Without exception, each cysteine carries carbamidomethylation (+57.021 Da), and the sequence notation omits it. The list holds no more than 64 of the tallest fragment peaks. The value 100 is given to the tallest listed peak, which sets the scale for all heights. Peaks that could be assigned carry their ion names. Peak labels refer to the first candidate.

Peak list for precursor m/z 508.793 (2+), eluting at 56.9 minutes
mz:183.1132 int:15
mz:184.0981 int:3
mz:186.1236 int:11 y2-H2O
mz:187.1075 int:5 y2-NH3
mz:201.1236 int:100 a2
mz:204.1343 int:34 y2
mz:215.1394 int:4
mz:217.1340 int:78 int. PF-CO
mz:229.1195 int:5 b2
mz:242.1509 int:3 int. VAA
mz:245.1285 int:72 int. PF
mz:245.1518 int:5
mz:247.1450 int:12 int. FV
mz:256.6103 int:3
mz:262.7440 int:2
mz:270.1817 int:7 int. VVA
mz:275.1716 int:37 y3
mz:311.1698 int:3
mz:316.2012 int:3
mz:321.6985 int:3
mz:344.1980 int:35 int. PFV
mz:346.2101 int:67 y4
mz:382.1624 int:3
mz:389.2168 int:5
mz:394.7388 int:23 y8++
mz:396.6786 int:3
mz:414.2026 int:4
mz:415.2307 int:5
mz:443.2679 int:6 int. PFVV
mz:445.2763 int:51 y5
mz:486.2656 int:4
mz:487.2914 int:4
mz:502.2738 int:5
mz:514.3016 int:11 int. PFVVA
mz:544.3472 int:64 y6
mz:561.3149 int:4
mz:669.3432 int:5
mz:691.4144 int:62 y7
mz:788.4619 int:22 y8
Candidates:
- DLPFVVAAGK [99%]
Elemental formula: C48H77N11O13
Share of listed intensity explained: 89%
Backbone bonds with an ion: 7 of 9
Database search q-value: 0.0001
Order taken from the database: D1-L2, G9-K10

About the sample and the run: Experimental condition: organism: Escherichia coli prey with Bdellovibrio bacteriovorus predator; strain: B. bacteriovorus HD100 Δbd0875 on E. coli S17-1; material: empty bdelloplasts enriched by Percoll gradient; genotype: predator deletion of bd0875 (MIDAS adhesin). The enzyme used for digestion was trypsin. Mass spectrometer: Q Exactive. Fragmentation method: HCD.